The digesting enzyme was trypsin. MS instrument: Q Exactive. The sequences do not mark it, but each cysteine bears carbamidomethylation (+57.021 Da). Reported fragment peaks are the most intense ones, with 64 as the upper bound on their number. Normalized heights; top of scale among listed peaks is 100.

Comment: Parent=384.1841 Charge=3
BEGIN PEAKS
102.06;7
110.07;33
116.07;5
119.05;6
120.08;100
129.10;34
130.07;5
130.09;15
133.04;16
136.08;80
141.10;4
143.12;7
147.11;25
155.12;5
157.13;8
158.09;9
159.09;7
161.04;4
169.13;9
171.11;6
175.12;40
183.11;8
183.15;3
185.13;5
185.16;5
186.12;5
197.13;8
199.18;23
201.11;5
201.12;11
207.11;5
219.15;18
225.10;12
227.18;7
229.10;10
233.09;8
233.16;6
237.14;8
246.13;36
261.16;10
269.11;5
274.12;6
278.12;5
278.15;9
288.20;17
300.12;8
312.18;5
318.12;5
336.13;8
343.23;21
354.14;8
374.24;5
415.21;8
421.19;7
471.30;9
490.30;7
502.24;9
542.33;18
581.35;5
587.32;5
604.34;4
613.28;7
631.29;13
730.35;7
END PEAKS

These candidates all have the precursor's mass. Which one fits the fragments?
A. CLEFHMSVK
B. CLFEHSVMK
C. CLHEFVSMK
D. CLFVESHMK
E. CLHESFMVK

Candidate D, CLFVESHMK. b and y ions matched to peaks: 2 for A, 5 for B, 3 for C, 8 for D and 2 for E.

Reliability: 99%
Explained peaks:
imm E: 102.06
imm H: 110.07
imm F: 120.08
y1-H2O: 129.10
y1-NH3: 130.09
a1: 133.04
y1: 147.11
a2: 246.13
b2: 274.12
y2: 278.15
ESH-H2O internal: 336.13
ESH internal: 354.14
y3: 415.21
b3: 421.19
y4: 502.24
y5-H2O: 613.28
y5: 631.29
y6: 730.35